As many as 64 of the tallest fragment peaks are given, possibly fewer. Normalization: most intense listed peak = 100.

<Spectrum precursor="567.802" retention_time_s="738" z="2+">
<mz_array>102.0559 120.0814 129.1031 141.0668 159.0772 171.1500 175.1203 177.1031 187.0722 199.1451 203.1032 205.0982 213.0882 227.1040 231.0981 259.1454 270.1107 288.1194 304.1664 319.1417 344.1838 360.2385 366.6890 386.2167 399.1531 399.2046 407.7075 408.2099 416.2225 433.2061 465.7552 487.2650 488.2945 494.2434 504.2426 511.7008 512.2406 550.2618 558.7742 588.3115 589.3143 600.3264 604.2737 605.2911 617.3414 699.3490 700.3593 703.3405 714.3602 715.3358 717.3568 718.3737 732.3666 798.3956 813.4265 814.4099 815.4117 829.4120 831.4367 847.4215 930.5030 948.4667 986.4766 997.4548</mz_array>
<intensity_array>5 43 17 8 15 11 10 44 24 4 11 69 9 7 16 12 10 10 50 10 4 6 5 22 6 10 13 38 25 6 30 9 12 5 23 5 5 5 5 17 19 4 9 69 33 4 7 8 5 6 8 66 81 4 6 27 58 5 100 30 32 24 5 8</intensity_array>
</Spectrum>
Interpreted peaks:
360.2385,y3+ +GRK
488.2945,y4+ +Q
617.3414,y5+ +E
732.3666,y6+ +D
366.6890,y6++
831.4367,y7+ +V
416.2225,y7++
930.5030,y8+ +V
465.7552,y8++
205.0982,b2+ +GF
304.1664,b3+ +V
129.1031,y1-H2O+
714.3602,y6-H2O+
715.3358,y6-NH3+
813.4265,y7-H2O+
814.4099,y7-NH3+
407.7075,y7-NH3++
177.1031,a2+
171.1500,internal VV-CO
199.1451,internal VV
102.0559,imm(E)
120.0814,imm(F)
Peptide matches: {"GFVVDEQGRK": 0.99}
Elemental formula: C49H79N15O16
Calculated mass: 1133.5829 Da
Bonds covered: 6 of 9
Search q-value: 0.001
Cleavage: one end was not made by the enzyme

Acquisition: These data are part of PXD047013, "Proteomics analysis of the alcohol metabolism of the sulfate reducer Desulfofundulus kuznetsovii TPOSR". Derived from Desulfofundulus sp. TPOSR. Sample details: strain: TPOSR (DSM 110707); genome: GCF_011393055.1; material: cells; treatment: methanol (20 mM) as electron donor; time: mid-exponential phase. The digestion used trypsin. These are HCD spectra acquired on Orbitrap Exploris 480.